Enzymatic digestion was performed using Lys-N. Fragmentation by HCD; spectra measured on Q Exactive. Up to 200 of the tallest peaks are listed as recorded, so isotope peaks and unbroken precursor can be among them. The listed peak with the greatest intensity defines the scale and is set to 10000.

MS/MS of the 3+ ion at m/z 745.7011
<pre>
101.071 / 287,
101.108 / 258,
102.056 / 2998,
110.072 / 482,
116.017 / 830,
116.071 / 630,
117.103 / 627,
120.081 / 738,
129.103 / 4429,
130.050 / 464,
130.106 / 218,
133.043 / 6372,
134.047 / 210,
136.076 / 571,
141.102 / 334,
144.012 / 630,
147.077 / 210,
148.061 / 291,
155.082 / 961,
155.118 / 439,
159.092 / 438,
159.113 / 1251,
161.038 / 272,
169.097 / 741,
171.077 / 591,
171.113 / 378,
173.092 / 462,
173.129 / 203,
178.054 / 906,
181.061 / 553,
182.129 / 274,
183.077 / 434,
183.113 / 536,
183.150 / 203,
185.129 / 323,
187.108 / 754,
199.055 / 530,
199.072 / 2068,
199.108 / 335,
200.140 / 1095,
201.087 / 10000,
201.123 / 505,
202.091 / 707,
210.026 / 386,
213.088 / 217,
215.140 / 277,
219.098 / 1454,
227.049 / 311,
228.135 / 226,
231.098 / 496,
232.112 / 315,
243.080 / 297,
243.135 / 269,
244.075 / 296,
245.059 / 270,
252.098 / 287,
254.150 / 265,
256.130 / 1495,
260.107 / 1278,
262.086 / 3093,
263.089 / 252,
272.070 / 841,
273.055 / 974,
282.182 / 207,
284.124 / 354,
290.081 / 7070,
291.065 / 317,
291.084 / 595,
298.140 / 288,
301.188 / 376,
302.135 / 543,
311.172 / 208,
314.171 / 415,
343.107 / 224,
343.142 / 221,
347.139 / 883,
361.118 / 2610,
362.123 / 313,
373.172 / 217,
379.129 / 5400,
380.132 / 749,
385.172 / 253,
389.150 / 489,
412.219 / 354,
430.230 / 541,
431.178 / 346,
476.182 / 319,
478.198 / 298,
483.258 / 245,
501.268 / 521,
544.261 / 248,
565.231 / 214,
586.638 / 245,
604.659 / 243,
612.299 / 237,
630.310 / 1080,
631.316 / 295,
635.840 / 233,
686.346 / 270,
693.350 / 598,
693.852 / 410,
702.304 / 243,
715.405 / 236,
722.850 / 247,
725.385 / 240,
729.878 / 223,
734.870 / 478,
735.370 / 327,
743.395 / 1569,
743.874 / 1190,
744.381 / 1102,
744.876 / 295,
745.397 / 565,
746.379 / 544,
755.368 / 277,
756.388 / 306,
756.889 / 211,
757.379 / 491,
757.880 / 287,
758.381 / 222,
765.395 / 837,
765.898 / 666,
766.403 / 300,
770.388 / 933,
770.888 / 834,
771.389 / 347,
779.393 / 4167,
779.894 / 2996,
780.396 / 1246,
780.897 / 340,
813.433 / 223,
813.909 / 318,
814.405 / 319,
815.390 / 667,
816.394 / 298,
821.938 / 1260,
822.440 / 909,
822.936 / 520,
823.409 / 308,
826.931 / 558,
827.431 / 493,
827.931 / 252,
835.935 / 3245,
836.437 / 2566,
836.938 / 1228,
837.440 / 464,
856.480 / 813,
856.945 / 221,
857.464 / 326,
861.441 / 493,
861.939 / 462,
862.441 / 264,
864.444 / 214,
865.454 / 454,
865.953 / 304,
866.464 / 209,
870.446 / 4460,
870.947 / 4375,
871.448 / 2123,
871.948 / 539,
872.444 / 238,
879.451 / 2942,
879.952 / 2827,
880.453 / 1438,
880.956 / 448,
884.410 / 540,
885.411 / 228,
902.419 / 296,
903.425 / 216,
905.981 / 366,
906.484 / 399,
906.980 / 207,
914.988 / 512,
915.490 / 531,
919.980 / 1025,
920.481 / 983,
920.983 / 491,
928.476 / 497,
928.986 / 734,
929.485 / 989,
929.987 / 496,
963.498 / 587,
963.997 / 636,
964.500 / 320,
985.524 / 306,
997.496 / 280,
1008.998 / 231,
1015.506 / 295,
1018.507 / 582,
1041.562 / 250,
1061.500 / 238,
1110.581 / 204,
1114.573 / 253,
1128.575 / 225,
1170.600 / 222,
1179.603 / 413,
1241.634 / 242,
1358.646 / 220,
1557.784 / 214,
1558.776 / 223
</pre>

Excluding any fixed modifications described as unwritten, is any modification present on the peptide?
Yes, the following: carbamidomethylation on C18.

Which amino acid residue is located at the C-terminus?
A, that is, alanine.

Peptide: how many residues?
Number of residues: 20.

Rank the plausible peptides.
KATEAELIEERDTALSVC[Carbamidomethyl]EA
Confidence in the match: 99%

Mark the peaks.
101.108: a1 | 102.056: Imm-E | 133.043: Imm-C(cam) | 134.047: Imm-C(cam) iso1 | 155.082: internal AT-H2O | 159.113: internal SV-CO | 169.097: internal SV-H2O | 173.092: internal AT | 173.129: internal LS-CO | 182.129: b2-H2O | 183.113: b2-NH3 | 185.129: internal AL | 187.108: internal SV | 200.140: b2 | 201.087: y2-H2O | 201.123: internal LS | 202.091: y2-H2O iso1 | 213.088: internal TE-H2O | 215.140: internal EL-CO | 219.098: y2 | 231.098: internal TE | 232.112: internal VC[Carbamidomethyl]-CO | 243.135: internal EL | 260.107: internal VC[Carbamidomethyl] | 262.086: internal C[Carbamidomethyl]E-CO | 263.089: internal C[Carbamidomethyl]E-CO iso1 | 272.070: internal C[Carbamidomethyl]E-H2O | 284.124: internal ATE-H2O | 290.081: internal C[Carbamidomethyl]E | 291.084: internal C[Carbamidomethyl]E iso1 | 301.188: b3 | 302.135: internal ATE | 314.171: internal AEL | 347.139: internal SVC[Carbamidomethyl] | 361.118: y3-H2O | 362.123: y3-H2O iso1 | 373.172: internal ATEA | 379.129: y3 | 380.132: y3 iso1 | 389.150: internal VC[Carbamidomethyl]E | 412.219: b4-H2O | 430.230: b4 | 431.178: internal TEAE | 476.182: internal SVC[Carbamidomethyl]E | 478.198: y4 | 483.258: b5-H2O | 501.268: b5 | 565.231: y5 | 612.299: b6-H2O | 630.310: b6 | 631.316: b6 iso1 | 635.840: b11(2+) | 693.350: b12(2+) | 693.852: b12(2+) iso1 | 725.385: b7-H2O | 734.870: b13-H2O(2+) | 735.370: b13-H2O(2+) iso1 | 743.395: b7 | 743.874: b13(2+) | 744.381: b13(2+) iso1 | 770.388: b14-H2O(2+) | 770.888: b14-H2O(2+) iso1 | 771.389: b14-H2O(2+) iso2 | 779.393: b14(2+) | 779.894: b14(2+) iso1 | 780.396: b14(2+) iso2 | 780.897: b14(2+) iso3 | 826.931: b15-H2O(2+) | 827.431: b15-H2O(2+) iso1 | 827.931: b15-H2O(2+) iso2 | 835.935: b15(2+) | 836.437: b15(2+) iso1 | 836.938: b15(2+) iso2 | 837.440: b15(2+) iso3 | 856.480: b8 | 870.446: b16-H2O(2+) | 870.947: b16-H2O(2+) iso1 | 871.448: b16-H2O(2+) iso2 | 871.948: b16-H2O(2+) iso3 | 879.451: b16(2+) | 879.952: b16(2+) iso1 | 880.453: b16(2+) iso2 | 880.956: b16(2+) iso3 | 919.980: b17-H2O(2+) | 920.481: b17-H2O(2+) iso1 | 920.983: b17-H2O(2+) iso2 | 928.986: b17(2+) | 929.485: b17(2+) iso1 | 929.987: b17(2+) iso2 | 985.524: b9 | 1008.998: b18(2+) | 1114.573: b10 | 1557.784: b14 | 1558.776: b14 iso1